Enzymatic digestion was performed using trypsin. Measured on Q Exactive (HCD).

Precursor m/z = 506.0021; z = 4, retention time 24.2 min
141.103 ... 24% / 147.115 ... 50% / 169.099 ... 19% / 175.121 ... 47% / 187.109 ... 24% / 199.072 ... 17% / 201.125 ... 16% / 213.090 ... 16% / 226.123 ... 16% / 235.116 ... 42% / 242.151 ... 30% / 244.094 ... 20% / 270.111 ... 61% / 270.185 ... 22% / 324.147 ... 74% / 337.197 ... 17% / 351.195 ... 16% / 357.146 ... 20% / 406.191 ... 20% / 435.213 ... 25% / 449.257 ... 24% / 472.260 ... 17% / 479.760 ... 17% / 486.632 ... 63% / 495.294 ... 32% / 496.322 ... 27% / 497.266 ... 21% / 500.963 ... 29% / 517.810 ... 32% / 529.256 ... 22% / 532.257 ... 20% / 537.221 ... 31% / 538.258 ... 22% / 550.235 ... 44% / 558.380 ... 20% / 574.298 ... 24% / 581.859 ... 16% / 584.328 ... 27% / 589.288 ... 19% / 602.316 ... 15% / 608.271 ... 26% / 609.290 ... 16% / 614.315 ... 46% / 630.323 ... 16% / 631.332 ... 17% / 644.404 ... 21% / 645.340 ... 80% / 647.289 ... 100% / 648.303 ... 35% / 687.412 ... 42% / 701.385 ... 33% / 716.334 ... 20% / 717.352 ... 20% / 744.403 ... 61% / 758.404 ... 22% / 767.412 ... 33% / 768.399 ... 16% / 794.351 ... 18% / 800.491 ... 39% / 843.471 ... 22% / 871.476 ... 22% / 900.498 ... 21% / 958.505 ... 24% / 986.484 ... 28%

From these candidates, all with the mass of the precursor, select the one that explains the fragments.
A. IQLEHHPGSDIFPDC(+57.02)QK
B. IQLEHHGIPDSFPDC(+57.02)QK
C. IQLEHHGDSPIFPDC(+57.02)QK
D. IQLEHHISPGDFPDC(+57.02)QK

Candidate D: IQLEHHISPGDFPDC(+57.02)QK. b and y ions matched: 8 for A, 8 for B, 8 for C and 11 for D.

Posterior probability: 99%
Fragment matches:
147.12: y1
435.21: y3
550.24: y4
647.29: y5
324.15: y5(2+)
794.35: y6
242.15: b2
758.40: b6
871.48: b7
958.51: b8
479.76: b8(2+)
614.32: b11(2+)
270.11: int(PGD)
357.15: int(SPGD)